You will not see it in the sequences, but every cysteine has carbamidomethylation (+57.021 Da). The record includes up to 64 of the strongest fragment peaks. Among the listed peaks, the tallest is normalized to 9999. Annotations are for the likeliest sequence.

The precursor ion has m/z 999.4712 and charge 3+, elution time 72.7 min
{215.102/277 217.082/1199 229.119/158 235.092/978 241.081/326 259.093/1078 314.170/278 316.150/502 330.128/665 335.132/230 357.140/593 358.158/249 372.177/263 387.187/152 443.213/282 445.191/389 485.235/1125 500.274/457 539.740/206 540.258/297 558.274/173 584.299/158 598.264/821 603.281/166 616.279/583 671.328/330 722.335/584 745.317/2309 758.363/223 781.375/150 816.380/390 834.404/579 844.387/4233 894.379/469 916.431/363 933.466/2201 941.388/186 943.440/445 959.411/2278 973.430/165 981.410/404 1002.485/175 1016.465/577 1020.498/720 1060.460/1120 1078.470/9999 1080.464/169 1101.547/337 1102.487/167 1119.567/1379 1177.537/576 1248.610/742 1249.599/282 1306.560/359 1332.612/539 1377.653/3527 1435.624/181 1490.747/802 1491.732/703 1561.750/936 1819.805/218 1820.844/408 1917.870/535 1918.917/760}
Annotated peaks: 235.092 is y2, 722.335 is y6, 894.379 is y8, 981.410 is y9, 1078.470 is y10, 539.740 is y10 2+, 1177.537 is y11, 1435.624 is y13, 387.187 is b3, 500.274 is b4, 671.328 is b6, 834.404 is b7, 933.466 is b8, 1020.498 is b9, 1119.567 is b10, 1248.610 is b11, 1377.653 is b12, 1490.747 is b13, 1918.917 is b17, 217.082 is y2-H2O, 316.150 is y3-H2O, 445.191 is y4-H2O, 1060.460 is y10-H2O, 745.317 is y14-NH3 2+, 816.380 is b7-H2O, 916.431 is b8-NH3, 1002.485 is b9-H2O, 1101.547 is b10-H2O, 215.102 is internal VD, 229.119 is internal VE, 241.081 is internal EE-H2O, 259.093 is internal EE, 314.170 is internal ELA, 330.128 is internal AEE, 335.132 is internal GNY, 357.140 is internal PSGD, 358.158 is internal VEE, 372.177 is internal EEI, 443.213 is internal EELA, 485.235 is internal PSGDK, 616.279 is internal PSGDKM
Peptide: KEEIGNYVSVEELAEEVPSGDKMEVDT
Confidence: 0.99
Mods: none
Theoretical neutral mass: 2995.3856 Da
Precursor mass error: +2.1 ppm
Intensity explained: 73%
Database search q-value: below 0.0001
Protein's organism: Sordaria macrospora
Observed mass: 2995.392 Da
Stretches of unproven order: K1-E3, G5-N6, G20-D21, K22-V25, D26-T27

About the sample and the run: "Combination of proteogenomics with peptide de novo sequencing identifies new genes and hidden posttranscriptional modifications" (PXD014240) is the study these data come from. Species sampled: Sordaria macrospora. Sample conditions: strain: R19027 (wild type); genotype: wild type; genome: PRJNA391581; material: mycelium; time: 7 days; medium: BMM liquid medium; method: trypsin digestion, pH 8. The peptides come from proteins digested with trypsin.